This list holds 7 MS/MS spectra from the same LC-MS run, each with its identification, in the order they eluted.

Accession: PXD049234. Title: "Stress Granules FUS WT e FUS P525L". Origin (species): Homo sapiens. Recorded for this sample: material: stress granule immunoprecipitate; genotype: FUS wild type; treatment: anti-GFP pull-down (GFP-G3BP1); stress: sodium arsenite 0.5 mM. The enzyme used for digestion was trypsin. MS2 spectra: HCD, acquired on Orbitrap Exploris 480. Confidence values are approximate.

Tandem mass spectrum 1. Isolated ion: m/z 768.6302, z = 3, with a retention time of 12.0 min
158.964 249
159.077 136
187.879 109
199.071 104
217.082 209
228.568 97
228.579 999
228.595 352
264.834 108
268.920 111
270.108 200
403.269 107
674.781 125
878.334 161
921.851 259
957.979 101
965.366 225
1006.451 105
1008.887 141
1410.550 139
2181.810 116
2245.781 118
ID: ASESSSSEESSDDDDEEDQKK [90%]
Modified residues: none | Elemental formula: C86H134N24O50 | Precursor error: +0.3 ppm | From protein: Nucleolar and coiled-body phosphoprotein 1 (NOLC1, Q14978)
Annotated peaks:
  403.27 y3
  1006.45 y8
  1410.55 y12
  878.33 y15++
  921.85 y16++
  965.37 y17++
  1008.89 y18++
  159.08 b2
  270.11 b3-H2O

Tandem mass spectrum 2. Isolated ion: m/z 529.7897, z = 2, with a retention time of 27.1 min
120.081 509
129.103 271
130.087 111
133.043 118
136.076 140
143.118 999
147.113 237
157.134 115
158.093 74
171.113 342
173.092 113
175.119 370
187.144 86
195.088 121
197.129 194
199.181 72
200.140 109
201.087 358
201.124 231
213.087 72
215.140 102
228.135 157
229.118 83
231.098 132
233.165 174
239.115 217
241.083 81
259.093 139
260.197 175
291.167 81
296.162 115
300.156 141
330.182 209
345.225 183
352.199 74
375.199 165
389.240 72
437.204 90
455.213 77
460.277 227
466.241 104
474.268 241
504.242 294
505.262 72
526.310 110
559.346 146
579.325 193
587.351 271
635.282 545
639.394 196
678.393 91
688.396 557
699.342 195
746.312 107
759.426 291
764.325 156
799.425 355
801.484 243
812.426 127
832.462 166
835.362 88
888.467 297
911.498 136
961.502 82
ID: GLEAEVAELK [99%]
Modified residues: none | Elemental formula: C46H79N11O17 | Precursor error: -0.7 ppm | From protein: Centrosomal protein of 83 kDa (CEP83, Q9Y592)
Annotated peaks:
  147.11 y1
  260.20 y2
  389.24 y3
  460.28 y4
  559.35 y5
  759.43 y7
  888.47 y8
  171.11 b2
  300.16 b3
  129.10 y1-H2O
  130.09 y1-NH3
  143.12 a2

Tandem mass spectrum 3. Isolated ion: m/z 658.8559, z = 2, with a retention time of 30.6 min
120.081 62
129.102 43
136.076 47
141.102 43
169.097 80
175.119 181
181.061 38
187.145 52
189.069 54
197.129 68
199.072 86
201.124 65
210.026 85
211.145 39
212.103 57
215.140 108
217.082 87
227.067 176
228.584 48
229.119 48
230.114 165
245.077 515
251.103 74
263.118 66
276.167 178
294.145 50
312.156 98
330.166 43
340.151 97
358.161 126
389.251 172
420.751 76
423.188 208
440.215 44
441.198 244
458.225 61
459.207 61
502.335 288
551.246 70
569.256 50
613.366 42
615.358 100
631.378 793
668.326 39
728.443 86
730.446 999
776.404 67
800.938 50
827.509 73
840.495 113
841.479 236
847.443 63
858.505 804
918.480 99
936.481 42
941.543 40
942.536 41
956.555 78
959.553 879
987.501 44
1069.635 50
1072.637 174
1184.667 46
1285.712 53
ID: EDLTQVELLTR [99%]
Modified residues: none | Elemental formula: C56H97N15O21 | Precursor error: -0.8 ppm | From protein: Centrosomal protein of 192 kDa (CEP192, Q8TEP8)
Annotated peaks:
  175.12 y1
  276.17 y2
  389.25 y3
  502.34 y4
  631.38 y5
  730.45 y6
  858.51 y7
  959.55 y8
  1072.64 y9
  245.08 b2
  358.16 b3
  459.21 b4
  613.37 y5-H2O
  840.50 y7-H2O
  841.48 y7-NH3
  420.75 y7-H2O++
  941.54 y8-H2O
  227.07 b2-H2O
  340.15 b3-H2O
  441.20 b4-H2O
  569.26 b5-H2O
  668.33 b6-H2O
  217.08 a2
  330.17 a3
  187.15 internal LT-CO
  197.13 internal LT-H2O
  201.12 internal DL-CO
  212.10 internal TQ-H2O
  215.14 internal LT
  229.12 internal DL
  230.11 internal TQ
  458.23 internal DLTQ

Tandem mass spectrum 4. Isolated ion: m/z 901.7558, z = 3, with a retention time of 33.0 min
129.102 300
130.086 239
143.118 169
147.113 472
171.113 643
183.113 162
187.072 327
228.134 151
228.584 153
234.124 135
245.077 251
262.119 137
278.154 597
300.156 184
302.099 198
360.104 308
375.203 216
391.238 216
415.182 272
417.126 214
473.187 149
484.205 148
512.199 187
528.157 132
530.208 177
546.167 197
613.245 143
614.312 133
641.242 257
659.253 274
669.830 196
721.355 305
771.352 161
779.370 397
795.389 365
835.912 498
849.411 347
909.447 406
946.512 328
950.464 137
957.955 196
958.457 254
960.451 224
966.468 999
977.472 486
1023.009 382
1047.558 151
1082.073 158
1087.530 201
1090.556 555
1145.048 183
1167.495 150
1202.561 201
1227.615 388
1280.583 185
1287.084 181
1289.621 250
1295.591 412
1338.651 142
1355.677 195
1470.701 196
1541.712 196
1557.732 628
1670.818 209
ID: IGEDDEINFLSDQHLQQSNEIMK [99%]
Modified residues: none | Elemental formula: C114H179N31O43S | Precursor error: -1.4 ppm | From protein: CDK5 regulatory subunit-associated protein 2 (CDK5RAP2, Q96SN8)
Annotated peaks:
  147.11 y1
  278.15 y2
  391.24 y3
  721.36 y6
  849.41 y7
  977.47 y8
  1090.56 y9
  1227.62 y10
  614.31 y10++
  1355.68 y11
  1470.70 y12
  1557.73 y13
  779.37 y13++
  1670.82 y14
  835.91 y14++
  909.45 y15++
  966.47 y16++
  1023.01 y17++
  1087.53 y18++
  1145.05 y19++
  1202.56 y20++
  1295.59 y22++
  171.11 b2
  300.16 b3
  415.18 b4
  530.21 b5
  659.25 b6
  129.10 y1-H2O
  130.09 y1-NH3
  960.45 y8-NH3
  1338.65 y11-NH3
  669.83 y11-NH3++
  957.96 y16-NH3++
  1287.08 y22-NH3++
  512.20 b5-H2O
  641.24 b6-H2O
  143.12 a2
  187.07 internal GE
  228.13 internal IN
  234.12 internal NF-CO
  245.08 internal ED
  262.12 internal NF
  302.10 internal GED
  360.10 internal EDD
  375.20 internal INF
  417.13 internal GEDD
  473.19 internal DDEI
  958.46 y16-NH3++ isotope

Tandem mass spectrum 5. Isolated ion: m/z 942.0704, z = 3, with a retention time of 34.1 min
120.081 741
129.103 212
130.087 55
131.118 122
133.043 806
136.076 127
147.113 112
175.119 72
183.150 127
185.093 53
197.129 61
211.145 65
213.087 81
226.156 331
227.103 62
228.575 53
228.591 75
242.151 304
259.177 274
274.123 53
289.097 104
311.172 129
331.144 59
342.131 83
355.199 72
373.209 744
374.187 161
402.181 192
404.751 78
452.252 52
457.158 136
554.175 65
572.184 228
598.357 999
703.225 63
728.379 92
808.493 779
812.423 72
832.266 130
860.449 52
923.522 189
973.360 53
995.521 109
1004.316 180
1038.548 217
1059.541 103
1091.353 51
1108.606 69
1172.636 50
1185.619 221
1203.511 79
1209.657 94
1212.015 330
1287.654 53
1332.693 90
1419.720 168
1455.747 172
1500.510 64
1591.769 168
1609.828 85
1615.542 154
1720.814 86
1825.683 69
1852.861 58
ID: AGLC[+57.0215]PDEDDMEGDSFFDDPIPKPEK [99%]
Modified residues: carbamidomethylation on C4 | Elemental formula: C121H178N28O46S2 | Precursor error: +0.1 ppm | From protein: Centrosomal protein 43 (CEP43, O95684)
Annotated peaks:
  147.11 y1
  373.21 y3
  598.36 y5
  808.49 y7
  404.75 y7++
  923.52 y8
  1038.55 y9
  1185.62 y10
  1332.69 y11
  1419.72 y12
  1591.77 y14
  1720.81 y15
  1212.02 y21++
  242.15 b3
  402.18 b4
  973.36 b9
  129.10 y1-H2O
  130.09 y1-NH3
  355.20 y3-H2O
  1203.51 y21-NH3++
  374.19 a4
  183.15 internal PI-CO
  185.09 internal PD-CO
  211.15 internal PI
  213.09 internal PD
  226.16 internal PK
  227.10 internal PE
  274.12 internal LC[+57.0215]
  331.14 internal GLC[+57.0215]
  342.13 internal PDE
  452.25 internal PKPE
  457.16 internal PDED
  572.18 internal PDEDD
  703.23 internal PDEDDM
  120.08 imm F
  133.04 imm C(cam)

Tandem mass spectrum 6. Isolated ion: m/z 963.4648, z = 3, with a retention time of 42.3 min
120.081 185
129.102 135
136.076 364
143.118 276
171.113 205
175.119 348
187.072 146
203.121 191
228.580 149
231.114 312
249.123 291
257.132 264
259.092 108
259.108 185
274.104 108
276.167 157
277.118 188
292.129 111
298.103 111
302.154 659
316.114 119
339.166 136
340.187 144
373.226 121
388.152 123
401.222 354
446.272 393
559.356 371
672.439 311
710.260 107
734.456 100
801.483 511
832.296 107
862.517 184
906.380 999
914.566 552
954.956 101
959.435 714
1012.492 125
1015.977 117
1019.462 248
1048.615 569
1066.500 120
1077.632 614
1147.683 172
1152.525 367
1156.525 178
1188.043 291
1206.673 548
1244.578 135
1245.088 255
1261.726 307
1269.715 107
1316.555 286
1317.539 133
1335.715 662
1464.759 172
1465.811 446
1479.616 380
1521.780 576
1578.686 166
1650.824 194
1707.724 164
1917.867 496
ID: GIMVLAGDTLPIEVYC[+57.0215]HLPVMC[+57.0215]EDR [99%]
Modified residues: carbamidomethylation on C16 and carbamidomethylation on C22 | Elemental formula: C125H202N32O38S4 | Precursor error: -0.5 ppm | From protein: H/ACA ribonucleoprotein complex subunit 2 (NHP2, Q9NX24)
Annotated peaks:
  175.12 y1
  710.26 y5
  906.38 y7
  1019.46 y8
  1156.53 y9
  1316.56 y10
  1479.62 y11
  1578.69 y12
  1707.72 y13
  1917.87 y15
  959.44 y15++
  1015.98 y16++
  1066.50 y17++
  1152.53 y19++
  1188.04 y20++
  1244.58 y21++
  171.11 b2
  302.15 b3
  401.22 b4
  143.12 a2
  373.23 a4
  274.10 internal GDT
  340.19 internal PIE
  136.08 imm Y
  1245.09 y21++ isotope

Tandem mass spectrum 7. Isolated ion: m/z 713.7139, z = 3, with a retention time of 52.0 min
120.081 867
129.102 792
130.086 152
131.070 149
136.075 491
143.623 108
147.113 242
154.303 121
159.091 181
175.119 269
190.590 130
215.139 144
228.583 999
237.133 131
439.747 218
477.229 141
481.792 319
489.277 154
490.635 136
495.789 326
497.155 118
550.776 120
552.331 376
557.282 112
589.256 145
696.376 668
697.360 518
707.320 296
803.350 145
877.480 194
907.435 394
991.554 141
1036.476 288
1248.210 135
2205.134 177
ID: KIQHLEQLLESITESENK [90%]
Modified residues: none | Elemental formula: C92H155N25O33 | Precursor error: -1.0 ppm | From protein: Nesprin-2 (SYNE2, Q8WXH0)
Annotated peaks:
  147.11 y1
  477.23 y4
  707.32 y6
  907.44 y8
  1036.48 y9
  877.48 b7
  495.79 b8++
  552.33 b9++
  129.10 y1-H2O
  130.09 y1-NH3